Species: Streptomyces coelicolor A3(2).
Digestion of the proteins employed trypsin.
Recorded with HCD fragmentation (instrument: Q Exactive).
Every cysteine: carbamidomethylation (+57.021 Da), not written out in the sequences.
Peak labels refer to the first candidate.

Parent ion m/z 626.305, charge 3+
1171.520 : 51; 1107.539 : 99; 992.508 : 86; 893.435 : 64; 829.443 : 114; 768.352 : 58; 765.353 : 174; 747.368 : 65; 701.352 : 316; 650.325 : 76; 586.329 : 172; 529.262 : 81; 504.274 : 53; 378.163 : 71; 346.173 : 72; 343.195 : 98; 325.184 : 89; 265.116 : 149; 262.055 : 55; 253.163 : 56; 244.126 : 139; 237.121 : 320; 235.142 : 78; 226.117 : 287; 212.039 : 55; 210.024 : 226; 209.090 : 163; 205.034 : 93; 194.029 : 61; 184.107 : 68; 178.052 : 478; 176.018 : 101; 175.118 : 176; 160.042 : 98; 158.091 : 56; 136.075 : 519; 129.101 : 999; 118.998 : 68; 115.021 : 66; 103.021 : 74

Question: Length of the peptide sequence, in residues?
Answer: A total of 15 residues.

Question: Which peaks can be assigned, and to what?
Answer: 136.075 (Y immonium), 701.352 (y(6)-CH4SO), 226.117 (b(2)-H2O), 175.118 (y(1)), 765.353 (y(6)), 586.329 (y(5)-CH4SO), 244.126 (b(2)), 829.443 (y(7)-CH4SO), 1107.539 (y(9)-CH4SO), 343.195 (b(3)), 325.184 (b(3)-H2O), 992.508 (y(8)-CH4SO), 650.325 (y(5)), 378.163 (int(YVD)), 893.435 (y(7)), 158.091 (y(1)-NH3), 1171.520 (y(9))

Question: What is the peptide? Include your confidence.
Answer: DKVTYVDYKDTNM[Oxidation]LR (confidence 0.99)

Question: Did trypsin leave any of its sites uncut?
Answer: Uncut after K2 and K9; total 2.

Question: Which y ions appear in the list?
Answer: y1, y5, y6, y7 and y9.

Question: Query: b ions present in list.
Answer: b2 and b3.

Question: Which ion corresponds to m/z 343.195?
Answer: That's b(3) at m/z 343.195, in other words the first 3 residues (DKV), charge 1+.